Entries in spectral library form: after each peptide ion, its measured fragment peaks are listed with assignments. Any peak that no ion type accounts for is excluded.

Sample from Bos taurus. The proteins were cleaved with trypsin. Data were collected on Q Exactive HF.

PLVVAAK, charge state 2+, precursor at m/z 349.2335
70.066	100	P immonium
72.081	6	V immonium
84.081	18	K-NH3 immonium
86.097	12	L/I immonium
129.102	29	y1-H2O
130.086	12	y1-NH3
147.112	22	y1
183.149	51	a2
185.165	2	LV-CO internal
200.139	2	y2-H2O
211.144	30	b2
213.159	2	LV internal
218.150	11	y2
270.181	7	VVA internal
289.186	17	y3
310.212	8	b3
312.227	2	LVV internal
383.265	2	LVVA internal
388.255	15	y4
409.280	4	b4
480.312	3	b5
487.322	31	y5
600.406	25	y6
Match probability: 99%

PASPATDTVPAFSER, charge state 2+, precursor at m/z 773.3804
120.081	13	F immonium
141.102	22	a2
169.097	57	b2
175.119	23	y1
185.092	13	SP internal
238.118	19	b3-H2O
256.130	62	b3
385.172	21	PATD internal
640.297	11	b7
645.816	16	y12++
706.351	100	y6
805.421	16	y7
906.466	27	y8
1021.487	27	y9
1122.535	35	y10
1193.586	16	y11
1290.631	53	y12
Match probability: 99%

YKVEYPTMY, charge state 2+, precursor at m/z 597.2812
84.045	8	E-H2O immonium
84.081	24	K-NH3 immonium
102.055	11	E immonium
104.053	100	M immonium
136.075	86	Y immonium
182.081	77	y1
292.165	12	b2
312.135	4	PTM-H2O internal
313.119	31	y2
330.146	4	PTM internal
391.232	9	b3
392.178	8	VEY internal
432.216	5	b7-H2O++
502.271	5	b4-H2O
511.222	17	y4
520.275	12	b4
665.333	6	b5-H2O
683.335	20	b5
853.440	5	a7
863.434	21	b7-H2O
881.445	14	b7
Match probability: 99%

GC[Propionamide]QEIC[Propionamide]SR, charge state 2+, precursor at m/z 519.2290
84.044	44	E-H2O immonium
86.097	68	L/I immonium
101.071	100	Q immonium
102.055	30	E immonium
175.118	39	y1
204.081	97	a2
232.074	54	b2
262.147	20	y2
394.689	33	y6-H2O++
436.197	53	y3
549.277	57	y4
678.318	69	y5
789.360	35	y6-NH3
806.381	89	y6
Match probability: 99%

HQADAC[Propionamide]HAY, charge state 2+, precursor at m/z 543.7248
84.044	1	Q-NH3 immonium
101.071	2	Q immonium
110.072	100	H immonium
182.081	4	y1
200.103	5	QA internal
209.103	5	HA internal
248.114	3	b2-H2O
249.098	11	b2-NH3
253.119	4	y2
266.125	16	b2
312.112	2	C[Propionamide]H internal
315.129	2	QAD internal
319.151	2	b3-H2O
375.646	1	y6++
383.152	3	AC[Propionamide]H internal
390.178	9	y3
417.669	31	b7++
452.187	4	b4
453.188	14	b8++
466.190	1	y8-H2O++
523.226	3	b5
534.726	2	precursor-H2O++
564.221	2	y4
635.258	3	y5
669.275	3	a6
680.250	2	b6-NH3
697.272	21	b6
750.291	3	y6
821.321	7	y7
834.328	2	b7
932.354	4	y8-NH3
949.382	3	y8
Match probability: 99%